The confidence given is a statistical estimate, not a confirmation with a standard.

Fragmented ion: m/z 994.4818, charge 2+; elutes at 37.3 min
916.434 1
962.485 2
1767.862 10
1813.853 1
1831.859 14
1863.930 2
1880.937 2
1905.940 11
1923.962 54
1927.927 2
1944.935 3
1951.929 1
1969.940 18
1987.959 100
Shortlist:
1) GSHSM[Oxidation]RYFFTSVSRPGR (60%)
Observed mass: 1986.949 Da
Annotation:
- precursor-CH4SO^2, 962.485
- b16, 1813.853
- precursor, 1987.959

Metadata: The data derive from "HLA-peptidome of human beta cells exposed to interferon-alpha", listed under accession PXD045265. The sample was sourced from Homo sapiens. Sample conditions: strain: ECN90 beta-cell line; material: pancreatic beta cells; treatment: interferon-alpha; fraction: odd HPLC fractions pool. Digestion: none; peptides measured without protease treatment. The mass spectrometer used for acquisition was Q Exactive HF.